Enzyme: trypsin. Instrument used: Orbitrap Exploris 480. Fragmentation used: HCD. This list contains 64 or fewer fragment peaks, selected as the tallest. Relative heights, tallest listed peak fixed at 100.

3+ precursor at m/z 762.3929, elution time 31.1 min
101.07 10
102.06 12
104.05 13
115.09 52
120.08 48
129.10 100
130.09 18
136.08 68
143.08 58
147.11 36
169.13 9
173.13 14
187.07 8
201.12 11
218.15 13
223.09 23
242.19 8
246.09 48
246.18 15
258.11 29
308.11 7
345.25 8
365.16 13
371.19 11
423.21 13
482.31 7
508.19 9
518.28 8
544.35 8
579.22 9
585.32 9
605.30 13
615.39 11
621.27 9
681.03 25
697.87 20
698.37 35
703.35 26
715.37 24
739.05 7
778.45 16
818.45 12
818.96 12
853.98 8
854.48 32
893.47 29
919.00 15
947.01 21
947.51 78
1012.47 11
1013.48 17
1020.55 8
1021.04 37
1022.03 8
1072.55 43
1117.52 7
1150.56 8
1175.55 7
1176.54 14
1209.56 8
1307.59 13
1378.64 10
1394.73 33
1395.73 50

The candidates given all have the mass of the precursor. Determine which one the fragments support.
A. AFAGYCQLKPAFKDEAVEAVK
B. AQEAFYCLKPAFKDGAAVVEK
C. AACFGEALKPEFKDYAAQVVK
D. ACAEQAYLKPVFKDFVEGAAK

C, which is AACFGEALKPEFKDYAAQVVK.

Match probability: 99%
Labelled peaks: [(129.10, "y1-H2O"), (136.08, "Y immonium"), (143.08, "b2"), (115.09, "a2"), (1395.73, "y12 iso1"), (246.09, "b3"), (120.08, "F immonium"), (147.11, "y1"), (1394.73, "y12"), (258.11, "int GEA"), (893.47, "y8"), (947.01, "y17^2"), (697.87, "y12^2"), (130.09, "y1-NH3"), (778.45, "y7"), (246.18, "y2"), (173.13, "y3^2"), (102.06, "E immonium"), (371.19, "int GEAL"), (615.39, "y6"), (101.07, "Q immonium"), (579.22, "b6"), (1020.55, "y18^2"), (853.98, "y15^2"), (242.19, "int LK"), (187.07, "int GE"), (544.35, "y5"), (345.25, "y3"), (1117.52, "b11"), (308.11, "int CFG")]